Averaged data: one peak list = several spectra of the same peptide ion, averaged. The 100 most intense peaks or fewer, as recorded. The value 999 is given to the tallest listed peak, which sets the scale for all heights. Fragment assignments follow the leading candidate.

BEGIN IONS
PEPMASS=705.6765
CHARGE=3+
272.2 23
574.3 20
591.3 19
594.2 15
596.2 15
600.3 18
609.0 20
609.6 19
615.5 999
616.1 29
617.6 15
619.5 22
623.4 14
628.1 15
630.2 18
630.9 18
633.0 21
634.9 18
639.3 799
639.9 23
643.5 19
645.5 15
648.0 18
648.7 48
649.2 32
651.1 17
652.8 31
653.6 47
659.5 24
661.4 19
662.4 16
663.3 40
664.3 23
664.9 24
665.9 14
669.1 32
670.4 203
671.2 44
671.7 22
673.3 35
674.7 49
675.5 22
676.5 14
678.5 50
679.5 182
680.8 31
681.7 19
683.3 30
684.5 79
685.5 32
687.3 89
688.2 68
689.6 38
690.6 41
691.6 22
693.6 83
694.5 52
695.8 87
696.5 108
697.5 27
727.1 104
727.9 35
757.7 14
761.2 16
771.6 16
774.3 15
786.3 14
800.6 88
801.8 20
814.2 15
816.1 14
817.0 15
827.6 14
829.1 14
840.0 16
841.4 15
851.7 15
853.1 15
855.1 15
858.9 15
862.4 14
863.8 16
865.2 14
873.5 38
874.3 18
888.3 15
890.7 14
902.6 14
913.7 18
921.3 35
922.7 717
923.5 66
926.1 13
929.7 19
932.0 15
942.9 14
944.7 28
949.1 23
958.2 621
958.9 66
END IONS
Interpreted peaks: y13++ = 727.1, y14++ = 800.6, y16++ = 922.7, y16+++ = 615.5, y17++ = 958.2, y17+++ = 639.3, b3 = 272.2, b6 = 663.3, b6 13C = 664.3
ID: SIAPFFGVPVVM[Oxidation]HSDHC[Carbamidomethyl]AK 95%
Elemental formula: C95H143N25O26S2 | Backbone bonds with an ion: 4 of 18 | Protein match: Fructose-bisphosphate aldolase (fba1, P36580) | Residues: 94-112 | Taxon: Schizosaccharomyces pombe

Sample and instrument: Sample: Schizosaccharomyces pombe. Fragmentation by CID. Expect fragment mass errors of up to 0.5 m/z.